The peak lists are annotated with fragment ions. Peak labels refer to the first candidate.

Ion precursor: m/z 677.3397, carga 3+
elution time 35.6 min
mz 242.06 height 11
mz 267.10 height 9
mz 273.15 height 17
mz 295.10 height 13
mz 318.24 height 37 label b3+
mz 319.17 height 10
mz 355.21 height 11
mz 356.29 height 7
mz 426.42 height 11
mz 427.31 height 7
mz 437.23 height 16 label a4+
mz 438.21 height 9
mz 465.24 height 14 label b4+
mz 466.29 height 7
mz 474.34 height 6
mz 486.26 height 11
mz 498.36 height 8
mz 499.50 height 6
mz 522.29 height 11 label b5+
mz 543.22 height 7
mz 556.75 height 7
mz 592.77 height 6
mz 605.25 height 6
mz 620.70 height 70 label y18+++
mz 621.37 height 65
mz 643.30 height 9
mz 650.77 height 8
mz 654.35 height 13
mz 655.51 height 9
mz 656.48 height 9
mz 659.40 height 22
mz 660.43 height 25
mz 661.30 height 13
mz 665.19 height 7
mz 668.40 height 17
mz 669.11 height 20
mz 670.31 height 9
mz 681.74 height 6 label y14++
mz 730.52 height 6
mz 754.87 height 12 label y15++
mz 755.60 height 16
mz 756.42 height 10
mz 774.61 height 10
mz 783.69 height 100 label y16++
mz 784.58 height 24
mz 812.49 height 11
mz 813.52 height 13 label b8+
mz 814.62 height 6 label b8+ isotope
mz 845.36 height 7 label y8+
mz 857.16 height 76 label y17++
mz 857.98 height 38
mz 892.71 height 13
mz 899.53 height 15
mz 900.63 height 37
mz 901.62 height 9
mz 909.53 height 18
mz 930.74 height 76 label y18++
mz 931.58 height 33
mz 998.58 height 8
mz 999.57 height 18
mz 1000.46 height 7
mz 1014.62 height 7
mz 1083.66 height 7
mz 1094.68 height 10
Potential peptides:
1. AVFFGM[Oxidation]GSDGTVGANKNTIK [high, 90%]
Chemical formula: C88H140N24O29S; Precursor error: +1.7 ppm; Matched intensity: 39%; Bonds covered: 7 of 19; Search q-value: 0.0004; Measured neutral mass: 2028.997 Da; Residues the ladder does not order: A1-V2, G7-S8, D9-V12, G13-K20

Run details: The sample was sourced from Cutibacterium granulosum DSM 20700. Digestion: trypsin. These are CID spectra acquired on Orbitrap Fusion Lumos. MS2 resolution: low (0.5 m/z tolerance).